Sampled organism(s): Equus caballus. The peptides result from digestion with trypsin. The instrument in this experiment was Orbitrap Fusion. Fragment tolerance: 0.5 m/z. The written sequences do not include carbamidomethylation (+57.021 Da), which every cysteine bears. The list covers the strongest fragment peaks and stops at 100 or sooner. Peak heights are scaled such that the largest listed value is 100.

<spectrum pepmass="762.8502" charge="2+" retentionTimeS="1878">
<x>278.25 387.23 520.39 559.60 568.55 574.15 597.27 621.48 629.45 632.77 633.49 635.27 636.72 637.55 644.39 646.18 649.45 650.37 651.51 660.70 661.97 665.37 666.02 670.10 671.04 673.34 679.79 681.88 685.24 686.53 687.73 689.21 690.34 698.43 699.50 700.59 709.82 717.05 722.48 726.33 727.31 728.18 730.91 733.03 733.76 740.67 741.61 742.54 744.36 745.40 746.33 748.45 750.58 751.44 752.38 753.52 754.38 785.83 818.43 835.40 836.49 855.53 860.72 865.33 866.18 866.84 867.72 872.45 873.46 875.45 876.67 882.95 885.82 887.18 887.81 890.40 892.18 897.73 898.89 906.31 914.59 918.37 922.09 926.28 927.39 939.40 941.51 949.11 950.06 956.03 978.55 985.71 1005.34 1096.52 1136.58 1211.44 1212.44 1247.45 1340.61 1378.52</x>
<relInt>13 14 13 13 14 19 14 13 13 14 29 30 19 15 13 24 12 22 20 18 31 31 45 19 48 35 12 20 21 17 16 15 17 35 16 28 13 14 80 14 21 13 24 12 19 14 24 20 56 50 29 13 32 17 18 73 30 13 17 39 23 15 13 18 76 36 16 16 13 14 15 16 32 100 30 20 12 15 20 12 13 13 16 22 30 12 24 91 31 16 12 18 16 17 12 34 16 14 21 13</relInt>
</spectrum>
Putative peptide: ALEDNM[Oxidation]SLDEIMK, 99%
Monoisotopic mass: 1523.6847 Da | Bond coverage: 10 of 12 | Protein match: Carbamoyl-phosphate synthase [ammonia], mitochondrial (CPS1, A0A5F5PLR6) | Protein positions: 873-885 | Protein's organism: Equus caballus | Order taken from the database: N5-M6, E10-I11
Peak labels: 278.25 = y2, 520.39 = y4, 635.27 = y5, 671.04 = y11^2, 690.34 = b6, 727.31 = y12^2, 748.45 = y6, 753.52 = parent-H2O^2, 835.40 = y7, 836.49 = y7 13C, 872.45 = b8-H2O, 890.40 = b8, 1005.34 = b9, 1096.52 = y9, 1211.44 = y10, 1212.44 = y10 13C, 1247.45 = b11, 1340.61 = y11, 1378.52 = b12